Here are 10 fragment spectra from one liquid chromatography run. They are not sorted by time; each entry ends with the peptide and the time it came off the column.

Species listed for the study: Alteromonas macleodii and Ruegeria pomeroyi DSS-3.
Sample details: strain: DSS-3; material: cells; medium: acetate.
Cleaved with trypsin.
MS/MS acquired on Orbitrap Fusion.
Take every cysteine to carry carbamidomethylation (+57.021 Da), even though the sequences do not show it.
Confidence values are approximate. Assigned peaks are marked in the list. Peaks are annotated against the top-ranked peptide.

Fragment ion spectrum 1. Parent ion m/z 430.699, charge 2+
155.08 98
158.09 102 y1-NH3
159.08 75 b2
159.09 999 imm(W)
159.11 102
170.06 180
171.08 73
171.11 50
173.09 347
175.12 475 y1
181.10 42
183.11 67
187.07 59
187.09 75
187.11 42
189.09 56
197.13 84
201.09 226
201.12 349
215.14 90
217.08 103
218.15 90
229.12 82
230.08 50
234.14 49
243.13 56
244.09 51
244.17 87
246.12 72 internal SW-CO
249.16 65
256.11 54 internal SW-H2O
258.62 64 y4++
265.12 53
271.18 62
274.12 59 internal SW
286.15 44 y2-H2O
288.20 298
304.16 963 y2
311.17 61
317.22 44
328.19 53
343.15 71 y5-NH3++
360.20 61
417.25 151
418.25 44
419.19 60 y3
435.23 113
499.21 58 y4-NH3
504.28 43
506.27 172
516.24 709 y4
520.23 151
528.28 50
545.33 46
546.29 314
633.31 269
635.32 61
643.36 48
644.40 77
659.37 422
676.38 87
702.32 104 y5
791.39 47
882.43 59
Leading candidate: ASWPDER
Reliability: near certain
Competing matches: none in contention
Recorded at 48.8 min

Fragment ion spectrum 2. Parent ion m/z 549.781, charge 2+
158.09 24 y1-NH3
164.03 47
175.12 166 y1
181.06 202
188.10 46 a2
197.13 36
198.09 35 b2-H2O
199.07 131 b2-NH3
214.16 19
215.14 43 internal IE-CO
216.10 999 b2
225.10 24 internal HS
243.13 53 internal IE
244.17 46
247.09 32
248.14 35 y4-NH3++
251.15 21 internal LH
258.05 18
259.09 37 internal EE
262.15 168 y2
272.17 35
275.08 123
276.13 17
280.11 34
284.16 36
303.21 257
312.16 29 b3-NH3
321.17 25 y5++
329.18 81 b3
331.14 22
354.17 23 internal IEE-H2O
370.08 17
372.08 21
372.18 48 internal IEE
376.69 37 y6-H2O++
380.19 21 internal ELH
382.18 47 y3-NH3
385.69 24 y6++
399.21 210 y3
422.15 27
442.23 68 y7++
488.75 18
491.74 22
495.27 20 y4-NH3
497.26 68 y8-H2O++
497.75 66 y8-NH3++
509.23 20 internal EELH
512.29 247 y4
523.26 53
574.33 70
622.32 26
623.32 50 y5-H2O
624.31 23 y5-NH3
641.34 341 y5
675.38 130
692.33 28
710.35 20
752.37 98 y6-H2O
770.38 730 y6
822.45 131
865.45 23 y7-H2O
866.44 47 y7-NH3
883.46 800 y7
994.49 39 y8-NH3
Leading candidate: SQIEELHSR
Reliability: near certain
Competing matches: none in contention
Probable co-eluting peptide: NCFTGVDKR (2+), giving 275.08 -> b2; 303.21 -> y2; 422.15 -> b3; 574.33 -> y5; 675.38 -> y6; 822.45 -> y7
Recorded at 38.8 min

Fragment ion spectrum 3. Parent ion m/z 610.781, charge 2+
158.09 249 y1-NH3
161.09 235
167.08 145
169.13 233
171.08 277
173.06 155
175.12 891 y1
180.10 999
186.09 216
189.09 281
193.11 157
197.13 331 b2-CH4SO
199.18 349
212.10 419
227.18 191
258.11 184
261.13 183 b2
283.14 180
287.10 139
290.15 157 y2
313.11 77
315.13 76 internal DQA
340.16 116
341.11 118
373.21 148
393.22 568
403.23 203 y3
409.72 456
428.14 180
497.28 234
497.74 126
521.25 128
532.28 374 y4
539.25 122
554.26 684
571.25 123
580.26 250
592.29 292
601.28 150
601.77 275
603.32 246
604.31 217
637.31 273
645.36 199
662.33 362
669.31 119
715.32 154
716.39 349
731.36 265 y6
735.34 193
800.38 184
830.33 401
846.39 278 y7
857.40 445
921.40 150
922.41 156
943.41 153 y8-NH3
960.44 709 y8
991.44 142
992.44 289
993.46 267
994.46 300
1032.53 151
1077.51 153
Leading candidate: LM(+15.99)NDQAEIDR
Reliability: near certain
Competing matches: none in contention
Recorded at 41.2 min

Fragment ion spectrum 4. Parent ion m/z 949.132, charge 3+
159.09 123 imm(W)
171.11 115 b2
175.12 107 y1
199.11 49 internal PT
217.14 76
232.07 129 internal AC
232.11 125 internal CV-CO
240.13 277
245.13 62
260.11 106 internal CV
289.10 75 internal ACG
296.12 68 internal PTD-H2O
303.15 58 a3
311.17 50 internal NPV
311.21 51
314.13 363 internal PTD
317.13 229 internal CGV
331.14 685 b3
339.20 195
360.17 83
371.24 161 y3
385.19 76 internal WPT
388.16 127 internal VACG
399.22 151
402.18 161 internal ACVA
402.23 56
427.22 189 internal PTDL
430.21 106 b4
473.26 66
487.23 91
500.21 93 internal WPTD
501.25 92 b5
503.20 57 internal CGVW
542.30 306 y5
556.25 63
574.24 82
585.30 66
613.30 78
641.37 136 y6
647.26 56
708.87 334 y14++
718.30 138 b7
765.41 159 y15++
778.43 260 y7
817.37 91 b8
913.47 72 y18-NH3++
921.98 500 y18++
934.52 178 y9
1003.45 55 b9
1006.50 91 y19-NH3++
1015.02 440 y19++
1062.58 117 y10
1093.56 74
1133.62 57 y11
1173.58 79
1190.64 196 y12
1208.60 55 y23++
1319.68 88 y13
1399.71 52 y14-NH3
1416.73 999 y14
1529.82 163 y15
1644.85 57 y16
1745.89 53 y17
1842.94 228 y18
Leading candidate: VACVACGVWPTDLPEGAQGVHVGNPVR
Reliability: near certain
Competing matches: none in contention
Recorded at 100.5 min

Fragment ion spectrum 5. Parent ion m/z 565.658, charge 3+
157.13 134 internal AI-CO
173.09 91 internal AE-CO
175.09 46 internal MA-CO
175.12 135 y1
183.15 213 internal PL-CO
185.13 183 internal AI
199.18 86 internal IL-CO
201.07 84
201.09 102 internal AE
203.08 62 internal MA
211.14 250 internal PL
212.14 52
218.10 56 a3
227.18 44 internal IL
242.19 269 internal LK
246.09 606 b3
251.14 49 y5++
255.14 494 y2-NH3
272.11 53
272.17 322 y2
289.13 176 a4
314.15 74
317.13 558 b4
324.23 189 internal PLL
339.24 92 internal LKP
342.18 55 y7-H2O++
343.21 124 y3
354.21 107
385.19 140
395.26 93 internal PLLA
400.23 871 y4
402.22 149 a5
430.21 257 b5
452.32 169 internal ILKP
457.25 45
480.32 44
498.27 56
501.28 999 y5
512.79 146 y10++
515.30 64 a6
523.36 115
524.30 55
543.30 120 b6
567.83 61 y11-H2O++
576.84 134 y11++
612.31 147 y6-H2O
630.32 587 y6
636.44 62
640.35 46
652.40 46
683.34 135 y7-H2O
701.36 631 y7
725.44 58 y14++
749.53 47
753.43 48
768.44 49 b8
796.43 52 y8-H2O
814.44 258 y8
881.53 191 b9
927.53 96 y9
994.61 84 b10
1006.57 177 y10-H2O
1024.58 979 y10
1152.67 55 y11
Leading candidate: GGMAILKPLLAETGAPR
Reliability: near certain
Competing matches: none in contention
Recorded at 106.0 min

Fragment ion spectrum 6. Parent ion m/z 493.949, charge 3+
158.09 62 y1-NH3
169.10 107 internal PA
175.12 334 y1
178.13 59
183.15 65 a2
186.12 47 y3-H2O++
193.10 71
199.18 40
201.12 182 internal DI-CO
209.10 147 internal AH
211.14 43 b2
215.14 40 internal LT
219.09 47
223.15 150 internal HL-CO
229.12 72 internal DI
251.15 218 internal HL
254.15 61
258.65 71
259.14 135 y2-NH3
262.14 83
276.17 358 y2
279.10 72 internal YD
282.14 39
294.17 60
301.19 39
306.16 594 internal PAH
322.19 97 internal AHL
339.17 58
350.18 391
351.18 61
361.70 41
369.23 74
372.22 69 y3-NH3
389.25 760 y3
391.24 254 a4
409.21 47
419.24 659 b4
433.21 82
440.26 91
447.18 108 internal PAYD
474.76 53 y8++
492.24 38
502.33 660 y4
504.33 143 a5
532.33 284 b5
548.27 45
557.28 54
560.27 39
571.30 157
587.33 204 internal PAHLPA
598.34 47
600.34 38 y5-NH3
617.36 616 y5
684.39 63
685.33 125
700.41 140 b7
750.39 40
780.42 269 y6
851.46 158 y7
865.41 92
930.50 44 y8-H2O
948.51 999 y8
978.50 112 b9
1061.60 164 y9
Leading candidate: IPAHLPAYDILTR
Reliability: near certain
Competing matches: none in contention
Recorded at 94.1 min

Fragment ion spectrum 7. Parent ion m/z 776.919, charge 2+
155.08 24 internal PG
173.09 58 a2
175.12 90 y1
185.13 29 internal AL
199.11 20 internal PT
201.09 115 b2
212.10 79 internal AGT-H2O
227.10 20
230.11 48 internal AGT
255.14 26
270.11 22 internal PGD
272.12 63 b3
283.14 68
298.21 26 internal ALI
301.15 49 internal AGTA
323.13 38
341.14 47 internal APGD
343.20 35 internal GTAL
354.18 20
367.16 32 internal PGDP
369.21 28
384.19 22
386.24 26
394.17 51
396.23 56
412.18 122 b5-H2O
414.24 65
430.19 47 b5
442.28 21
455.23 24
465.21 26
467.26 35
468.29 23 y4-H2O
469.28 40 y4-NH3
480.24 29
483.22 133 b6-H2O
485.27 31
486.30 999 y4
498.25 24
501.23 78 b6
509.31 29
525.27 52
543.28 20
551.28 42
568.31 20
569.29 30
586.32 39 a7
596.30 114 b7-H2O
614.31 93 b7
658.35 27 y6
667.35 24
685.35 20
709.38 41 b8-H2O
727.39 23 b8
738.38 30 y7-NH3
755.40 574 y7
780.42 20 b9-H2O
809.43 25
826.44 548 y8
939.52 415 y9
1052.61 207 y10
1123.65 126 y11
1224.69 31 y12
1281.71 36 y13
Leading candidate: AEAGTALIAPGDPTIR
Reliability: near certain
Competing matches: none in contention
Recorded at 78.3 min

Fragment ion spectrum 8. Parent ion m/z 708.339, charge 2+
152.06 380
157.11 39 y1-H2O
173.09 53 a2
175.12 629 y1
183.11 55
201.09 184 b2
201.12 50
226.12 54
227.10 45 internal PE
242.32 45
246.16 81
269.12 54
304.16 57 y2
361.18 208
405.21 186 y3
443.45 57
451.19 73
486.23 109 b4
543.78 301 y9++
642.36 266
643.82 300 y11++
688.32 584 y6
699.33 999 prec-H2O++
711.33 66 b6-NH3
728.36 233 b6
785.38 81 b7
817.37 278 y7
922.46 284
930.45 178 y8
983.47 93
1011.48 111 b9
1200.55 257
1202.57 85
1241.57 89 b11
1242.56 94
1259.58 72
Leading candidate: EAERIEGPETER
Reliability: near certain
Competing matches: none in contention
Recorded at 40.2 min

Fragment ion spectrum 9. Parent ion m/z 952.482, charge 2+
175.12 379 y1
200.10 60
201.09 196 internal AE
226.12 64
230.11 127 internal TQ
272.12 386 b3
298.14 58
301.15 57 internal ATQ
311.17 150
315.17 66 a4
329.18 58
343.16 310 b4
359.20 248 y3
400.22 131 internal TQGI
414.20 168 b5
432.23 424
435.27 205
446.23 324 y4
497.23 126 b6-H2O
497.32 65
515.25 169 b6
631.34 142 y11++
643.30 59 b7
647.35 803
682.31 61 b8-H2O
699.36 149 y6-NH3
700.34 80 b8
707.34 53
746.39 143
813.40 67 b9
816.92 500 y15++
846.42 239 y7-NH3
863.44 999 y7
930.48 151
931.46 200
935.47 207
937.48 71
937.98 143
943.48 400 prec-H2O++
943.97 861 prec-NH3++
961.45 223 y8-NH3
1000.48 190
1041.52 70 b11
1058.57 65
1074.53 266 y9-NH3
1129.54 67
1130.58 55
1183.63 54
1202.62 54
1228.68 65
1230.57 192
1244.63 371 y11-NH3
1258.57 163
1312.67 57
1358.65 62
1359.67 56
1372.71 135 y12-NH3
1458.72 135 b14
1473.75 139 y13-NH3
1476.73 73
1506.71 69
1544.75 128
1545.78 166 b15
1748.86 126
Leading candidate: AAEAATQGILDFNRSPSR
Reliability: near certain
Competing matches: none in contention
Recorded at 79.7 min

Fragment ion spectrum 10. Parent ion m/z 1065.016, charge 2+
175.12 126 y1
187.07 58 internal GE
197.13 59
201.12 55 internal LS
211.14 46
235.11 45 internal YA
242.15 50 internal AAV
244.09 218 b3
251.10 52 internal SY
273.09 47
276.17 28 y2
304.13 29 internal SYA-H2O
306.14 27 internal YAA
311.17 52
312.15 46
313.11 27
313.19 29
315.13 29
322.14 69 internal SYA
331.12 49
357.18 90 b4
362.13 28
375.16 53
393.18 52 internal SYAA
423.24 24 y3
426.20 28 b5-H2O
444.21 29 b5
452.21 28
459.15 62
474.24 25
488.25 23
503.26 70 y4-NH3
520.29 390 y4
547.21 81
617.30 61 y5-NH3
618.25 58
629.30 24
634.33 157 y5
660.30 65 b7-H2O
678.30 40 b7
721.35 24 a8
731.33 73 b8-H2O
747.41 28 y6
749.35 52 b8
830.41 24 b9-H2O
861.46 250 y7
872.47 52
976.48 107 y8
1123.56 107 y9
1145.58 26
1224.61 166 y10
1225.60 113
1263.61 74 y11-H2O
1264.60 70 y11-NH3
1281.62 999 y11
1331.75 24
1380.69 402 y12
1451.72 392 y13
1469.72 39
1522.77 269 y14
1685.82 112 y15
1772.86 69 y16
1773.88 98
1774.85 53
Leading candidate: GGELSYAAVGTFDNLNPFTR
Reliability: near certain
Competing matches: none in contention
Recorded at 126.4 min